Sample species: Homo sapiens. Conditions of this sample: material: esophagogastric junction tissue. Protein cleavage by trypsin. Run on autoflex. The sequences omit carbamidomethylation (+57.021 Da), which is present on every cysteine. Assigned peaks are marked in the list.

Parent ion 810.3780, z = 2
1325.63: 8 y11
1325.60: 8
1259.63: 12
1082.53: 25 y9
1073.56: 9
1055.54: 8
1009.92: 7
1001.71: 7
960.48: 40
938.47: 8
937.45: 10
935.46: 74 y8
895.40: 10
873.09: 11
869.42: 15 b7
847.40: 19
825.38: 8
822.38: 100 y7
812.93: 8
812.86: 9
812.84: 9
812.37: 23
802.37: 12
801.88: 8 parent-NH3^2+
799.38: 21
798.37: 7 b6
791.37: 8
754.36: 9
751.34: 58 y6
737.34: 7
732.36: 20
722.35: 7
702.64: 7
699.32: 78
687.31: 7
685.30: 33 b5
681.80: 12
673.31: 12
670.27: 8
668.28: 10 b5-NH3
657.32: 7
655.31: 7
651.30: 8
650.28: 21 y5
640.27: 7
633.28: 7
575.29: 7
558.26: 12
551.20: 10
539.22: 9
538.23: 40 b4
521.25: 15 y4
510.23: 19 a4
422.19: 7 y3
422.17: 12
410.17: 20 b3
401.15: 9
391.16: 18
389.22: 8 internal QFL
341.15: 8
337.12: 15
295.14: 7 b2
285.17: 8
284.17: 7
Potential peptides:
1. FFDQFLATEVCSR	99%
Monoisotopic mass: 1618.7450 Da
Error: -2.2 ppm
Intensity explained: 46%
Bonds covered: 9 of 12
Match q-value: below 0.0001
Protein's organism: Homo sapiens
Residues whose order the peaks leave open: C11-R13